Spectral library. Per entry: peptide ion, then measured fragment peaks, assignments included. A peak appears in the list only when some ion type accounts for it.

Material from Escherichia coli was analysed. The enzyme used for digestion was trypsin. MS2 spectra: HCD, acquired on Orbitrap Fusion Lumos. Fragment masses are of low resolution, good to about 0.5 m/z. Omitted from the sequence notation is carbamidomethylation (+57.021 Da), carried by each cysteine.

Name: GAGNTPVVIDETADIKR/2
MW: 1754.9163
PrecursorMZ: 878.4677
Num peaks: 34
129.18 51 b(2)
157.15 8 y(1)-H2O
175.11 45 y(1)
272.19 8 a(4)
282.15 12 b(4)-H2O
286.30 8 y(2)-NH3
300.20 14 b(4)
303.22 12 y(2)
383.20 22 b(5)-H2O
401.18 25 b(5)
416.34 51 y(3)
417.37 14 y(3) isotope
481.28 9 b(6)-NH3
531.37 11 y(4)
579.36 10 b(7)-H2O
580.47 22 y(10)^2+ or b(7)-NH3
602.52 12 y(5)
678.65 25 y(12)^2+
703.46 26 y(6)
704.54 11 y(6) isotope
814.53 11 y(7)-H2O or y(15)^2+
832.54 44 y(7)
833.55 23 y(7) isotope
947.54 69 y(8)
948.54 38 y(8) isotope
1060.69 83 y(9)
1061.66 51 y(9) isotope
1159.72 61 y(10)
1160.71 43 y(10) isotope
1258.76 17 y(11)
1259.77 14 y(11) isotope
1338.85 7 y(12)-NH3
1355.85 100 y(12)
1356.79 88 y(12) isotope
Certainty: secure, 99%